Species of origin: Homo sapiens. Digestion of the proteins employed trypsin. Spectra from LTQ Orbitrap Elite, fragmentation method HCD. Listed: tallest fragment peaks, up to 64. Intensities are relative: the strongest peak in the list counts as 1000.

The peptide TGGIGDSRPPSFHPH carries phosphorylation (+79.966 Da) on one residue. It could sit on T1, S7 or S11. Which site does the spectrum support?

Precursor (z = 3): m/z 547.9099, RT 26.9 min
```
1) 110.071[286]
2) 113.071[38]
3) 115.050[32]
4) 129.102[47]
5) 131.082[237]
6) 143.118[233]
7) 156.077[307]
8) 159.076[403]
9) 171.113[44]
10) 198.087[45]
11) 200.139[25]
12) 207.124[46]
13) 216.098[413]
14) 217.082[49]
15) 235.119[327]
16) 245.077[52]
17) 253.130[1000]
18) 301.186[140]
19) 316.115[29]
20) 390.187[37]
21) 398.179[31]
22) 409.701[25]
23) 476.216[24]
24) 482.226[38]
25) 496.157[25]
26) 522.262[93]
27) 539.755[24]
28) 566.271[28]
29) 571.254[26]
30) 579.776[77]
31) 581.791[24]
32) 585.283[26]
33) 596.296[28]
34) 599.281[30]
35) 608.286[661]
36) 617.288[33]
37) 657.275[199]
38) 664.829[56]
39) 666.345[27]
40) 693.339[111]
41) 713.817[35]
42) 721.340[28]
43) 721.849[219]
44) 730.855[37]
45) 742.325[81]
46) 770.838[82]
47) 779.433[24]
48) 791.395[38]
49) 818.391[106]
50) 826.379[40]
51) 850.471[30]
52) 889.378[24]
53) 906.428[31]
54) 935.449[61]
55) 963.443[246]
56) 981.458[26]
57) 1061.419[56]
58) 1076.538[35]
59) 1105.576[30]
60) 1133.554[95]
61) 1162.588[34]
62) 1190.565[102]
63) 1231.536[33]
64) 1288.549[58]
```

The fragment evidence, y7^2 at 409.701, y6 at 721.340 and y7 at 818.391, agrees with S7 but not with S11. The fragment evidence, b2 at 159.076, b3 at 216.098 and y11^2 at 657.275, agrees with S7 but not with T1. The modification is located at S7, i.e. TGGIGDS[+79.9663]RPPSFHPH.

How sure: 99%
Labelled peaks: 156.077 = y1, 253.130 = y2, 390.187 = y3, 721.340 = y6, 818.391 = y7, 409.701 = y7^2, 571.254 = y9^2, 657.275 = y11^2, 713.817 = y12^2, 476.216 = y12^3, 742.325 = y13^2, 770.838 = y14^2, 159.076 = b2, 216.098 = b3, 235.119 = y2-18, 522.262 = y9-98^2, 579.776 = y10-98^2, 608.286 = y11-98^2, 664.829 = y12-98^2, 693.339 = y13-98^2, 721.849 = y14-98^2, 198.087 = b3-18, 131.082 = a2, 115.050 = internal GG, 143.118 = internal GI-28, 171.113 = internal GI, 496.157 = internal GDS[+79.9663]R, 566.271 = internal PPSFH, 110.071 = Imm-H